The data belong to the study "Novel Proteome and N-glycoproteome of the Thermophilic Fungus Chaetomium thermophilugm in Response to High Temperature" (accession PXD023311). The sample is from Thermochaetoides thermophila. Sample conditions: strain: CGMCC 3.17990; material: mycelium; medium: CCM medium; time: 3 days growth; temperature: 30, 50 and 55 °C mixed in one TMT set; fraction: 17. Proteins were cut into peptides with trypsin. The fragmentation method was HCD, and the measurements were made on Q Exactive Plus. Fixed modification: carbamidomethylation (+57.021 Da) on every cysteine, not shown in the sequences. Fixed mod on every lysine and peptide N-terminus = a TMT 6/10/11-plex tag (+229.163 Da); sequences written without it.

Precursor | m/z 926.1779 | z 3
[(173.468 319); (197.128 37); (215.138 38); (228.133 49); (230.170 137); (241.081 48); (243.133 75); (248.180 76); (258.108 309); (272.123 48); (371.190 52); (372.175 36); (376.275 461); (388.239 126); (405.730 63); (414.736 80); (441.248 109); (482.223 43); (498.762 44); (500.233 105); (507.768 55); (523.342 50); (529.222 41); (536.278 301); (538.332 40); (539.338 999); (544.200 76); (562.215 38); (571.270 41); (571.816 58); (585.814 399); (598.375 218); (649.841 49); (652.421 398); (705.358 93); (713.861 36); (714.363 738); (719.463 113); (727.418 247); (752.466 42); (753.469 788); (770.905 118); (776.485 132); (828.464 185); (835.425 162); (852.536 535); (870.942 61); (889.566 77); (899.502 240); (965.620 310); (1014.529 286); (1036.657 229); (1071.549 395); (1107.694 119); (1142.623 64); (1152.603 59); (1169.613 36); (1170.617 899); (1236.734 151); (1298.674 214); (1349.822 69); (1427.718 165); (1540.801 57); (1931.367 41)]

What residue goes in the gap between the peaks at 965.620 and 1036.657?
That is a gap of 71.037, so it matches alanine (A) (residue mass 71.037).

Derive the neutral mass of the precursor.
The neutral mass is 2775.512 Da, from (m/z − 1.00728) × 3.

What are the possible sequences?
* SAPIETADGVQEIEAALVTLYK: almost certain

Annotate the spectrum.
376.28 y(1)
539.34 y(2)
652.42 y(3)
753.47 y(4)
852.54 y(5)
965.62 y(6)
1036.66 y(7)
1107.69 y(8)
1236.73 y(9)
1349.82 y(10)
388.24 b(2)
598.38 b(4)
727.42 b(5)
828.46 b(6)
899.50 b(7)
1014.53 b(8)
1071.55 b(9)
1170.62 b(10)
1298.67 b(11)
1427.72 b(12)
1540.80 b(13)
1152.60 b(10)-H2O
1142.62 a(10)
197.13 int. TL-H2O
215.14 int. TL
228.13 int. VQ
243.13 int. IE
258.11 int. QE
272.12 int. DGV
371.19 int. QEI
372.18 int. EIE
500.23 int. QEIE
230.17 whole tag

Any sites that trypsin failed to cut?
No.

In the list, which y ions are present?
y1, y2, y3, y4, y5, y6, y7, y8, y9 and y10.

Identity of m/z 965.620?
The signal at m/z 965.620 is annotated y(6): the last 6 residues (LVTLYK), charge 1+.

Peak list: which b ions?
b2, b4, b5, b6, b7, b8, b9, b10, b11, b12 and b13.